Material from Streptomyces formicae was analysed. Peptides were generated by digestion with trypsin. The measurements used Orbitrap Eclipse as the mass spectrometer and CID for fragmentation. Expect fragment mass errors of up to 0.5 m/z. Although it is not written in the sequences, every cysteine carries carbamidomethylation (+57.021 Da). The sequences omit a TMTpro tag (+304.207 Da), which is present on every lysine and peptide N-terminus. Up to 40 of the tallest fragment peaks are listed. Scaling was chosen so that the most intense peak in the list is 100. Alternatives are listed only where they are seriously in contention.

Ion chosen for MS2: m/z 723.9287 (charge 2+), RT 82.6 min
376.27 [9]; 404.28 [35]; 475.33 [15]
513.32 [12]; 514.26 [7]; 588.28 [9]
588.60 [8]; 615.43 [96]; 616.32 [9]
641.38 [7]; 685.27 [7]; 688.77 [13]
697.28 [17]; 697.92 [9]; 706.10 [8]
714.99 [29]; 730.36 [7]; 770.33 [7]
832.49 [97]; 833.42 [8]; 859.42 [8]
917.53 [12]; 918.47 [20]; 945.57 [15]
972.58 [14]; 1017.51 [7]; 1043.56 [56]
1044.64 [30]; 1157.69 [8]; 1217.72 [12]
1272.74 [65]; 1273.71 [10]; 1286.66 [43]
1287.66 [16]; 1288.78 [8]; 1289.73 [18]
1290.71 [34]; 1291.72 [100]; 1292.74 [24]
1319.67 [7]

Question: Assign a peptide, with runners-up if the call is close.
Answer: VAIEDIVIDR (prob. 99%)

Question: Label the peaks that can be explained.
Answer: 376.27 a1 | 404.28 b1 | 475.33 b2 | 513.32 y9-H2O 2+ | 588.28 b3 | 615.43 y5 | 616.32 y5 isotope | 714.99 precursor-H2O 2+ | 730.36 y6 | 832.49 b5 | 833.42 b5 isotope | 859.42 y7 | 917.53 a6 | 945.57 b6 | 972.58 y8 | 1043.56 y9 | 1157.69 b8 | 1272.74 b9 | 1273.71 b9 isotope

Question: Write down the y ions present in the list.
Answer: y5, y6, y7, y8 and y9.

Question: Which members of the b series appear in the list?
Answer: b1, b2, b3, b5, b6, b8 and b9.

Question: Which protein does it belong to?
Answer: Uncharacterized protein (KY5_6404c, A0A291QIL1), residues 78 to 87.

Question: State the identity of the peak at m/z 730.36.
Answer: m/z 730.36 is labelled y6, which refers to the last 6 residues (DIVIDR), charge 1+.